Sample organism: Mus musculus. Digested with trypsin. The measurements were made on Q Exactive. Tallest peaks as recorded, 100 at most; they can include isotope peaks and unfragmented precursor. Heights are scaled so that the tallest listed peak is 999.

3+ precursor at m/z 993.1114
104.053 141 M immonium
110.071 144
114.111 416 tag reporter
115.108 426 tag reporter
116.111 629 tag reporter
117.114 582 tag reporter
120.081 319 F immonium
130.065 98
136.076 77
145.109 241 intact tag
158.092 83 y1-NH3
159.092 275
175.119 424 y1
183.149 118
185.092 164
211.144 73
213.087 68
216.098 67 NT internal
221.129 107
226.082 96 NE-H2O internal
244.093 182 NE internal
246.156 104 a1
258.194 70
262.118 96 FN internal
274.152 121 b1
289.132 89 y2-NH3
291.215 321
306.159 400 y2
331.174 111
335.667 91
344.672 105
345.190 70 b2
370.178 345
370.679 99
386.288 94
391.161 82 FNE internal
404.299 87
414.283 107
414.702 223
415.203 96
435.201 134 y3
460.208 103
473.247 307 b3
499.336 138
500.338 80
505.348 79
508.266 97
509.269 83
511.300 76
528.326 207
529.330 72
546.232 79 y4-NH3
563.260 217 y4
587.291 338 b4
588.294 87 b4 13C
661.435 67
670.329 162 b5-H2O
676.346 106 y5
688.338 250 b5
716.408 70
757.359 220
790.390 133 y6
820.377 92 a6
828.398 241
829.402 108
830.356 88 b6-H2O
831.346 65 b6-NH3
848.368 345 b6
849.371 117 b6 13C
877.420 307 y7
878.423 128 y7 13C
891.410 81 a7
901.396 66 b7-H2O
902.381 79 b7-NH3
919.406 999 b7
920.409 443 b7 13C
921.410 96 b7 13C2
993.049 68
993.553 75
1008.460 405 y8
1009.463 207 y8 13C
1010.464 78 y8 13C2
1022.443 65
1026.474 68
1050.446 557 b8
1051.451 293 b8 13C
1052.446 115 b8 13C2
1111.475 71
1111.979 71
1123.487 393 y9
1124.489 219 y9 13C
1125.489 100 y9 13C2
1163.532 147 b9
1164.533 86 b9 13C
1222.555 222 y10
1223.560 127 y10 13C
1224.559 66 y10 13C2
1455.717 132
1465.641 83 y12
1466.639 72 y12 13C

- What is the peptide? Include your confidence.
  [iTRAQ4plex]-EAQNTC[Carbamidomethyl]AMLTTFNEVDMSNIQEMR
Certainty: 0.99

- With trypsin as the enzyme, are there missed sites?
  It has none.

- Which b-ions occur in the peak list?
  b1, b2, b3, b4, b5, b6, b7, b8 and b9.

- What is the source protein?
  Dihydrolipoyllysine-residue succinyltransferase component of 2-oxoglutarate dehydrogenase complex, mitochondrial (Dlst, Q9D2G2), residues 241 to 264.

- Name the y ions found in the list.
  y1, y2, y3, y4, y5, y6, y7, y8, y9, y10 and y12.